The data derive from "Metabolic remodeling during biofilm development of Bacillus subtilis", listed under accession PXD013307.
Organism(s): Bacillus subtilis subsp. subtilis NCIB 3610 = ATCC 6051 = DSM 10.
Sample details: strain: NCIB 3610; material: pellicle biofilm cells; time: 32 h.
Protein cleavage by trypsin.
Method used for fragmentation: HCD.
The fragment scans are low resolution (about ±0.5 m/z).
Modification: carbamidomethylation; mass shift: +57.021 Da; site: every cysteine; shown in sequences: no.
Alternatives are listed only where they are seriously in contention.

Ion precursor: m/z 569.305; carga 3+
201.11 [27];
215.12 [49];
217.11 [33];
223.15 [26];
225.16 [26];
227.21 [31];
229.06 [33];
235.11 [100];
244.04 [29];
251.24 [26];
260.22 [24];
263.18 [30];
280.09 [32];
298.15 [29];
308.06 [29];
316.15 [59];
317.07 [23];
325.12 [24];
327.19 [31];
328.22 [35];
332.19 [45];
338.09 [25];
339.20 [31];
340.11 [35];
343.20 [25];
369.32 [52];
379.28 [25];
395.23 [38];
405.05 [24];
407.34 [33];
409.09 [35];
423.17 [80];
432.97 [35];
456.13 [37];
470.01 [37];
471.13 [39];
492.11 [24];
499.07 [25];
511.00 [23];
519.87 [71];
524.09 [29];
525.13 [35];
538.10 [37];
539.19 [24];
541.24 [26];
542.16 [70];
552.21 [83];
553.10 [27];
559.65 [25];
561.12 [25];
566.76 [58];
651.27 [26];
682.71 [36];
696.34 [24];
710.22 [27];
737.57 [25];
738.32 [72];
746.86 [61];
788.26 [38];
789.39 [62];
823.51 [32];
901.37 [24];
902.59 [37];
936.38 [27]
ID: TLQLDPHLHIEAYR
ID confidence: secure, 99%
Other contenders: none close
Molecular formula: C77H120N22O22 | Monoisotopic mass: 1704.8948 Da | Intensity explained: 22% | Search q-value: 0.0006 | Protein match: Uncharacterized HTH-type transcriptional regulator YbfI (ybfI, O31449) | Neutral mass: 1704.893 Da
Peak identities: 338.09 [y2 +YR] | 409.09 [y3 +A] | 538.10 [y4 +E] | 651.27 [y5 +I] | 788.26 [y6 +H] | 901.37 [y7 +L] | 519.87 [y8^2 +H] | 379.28 [y9^3 +P] | 682.71 [y11^2 +LD] | 746.86 [y12^2 +Q] | 215.12 [b2 +TL] | 343.20 [b3 +Q] | 456.13 [b4 +L] | 325.12 [b3-18]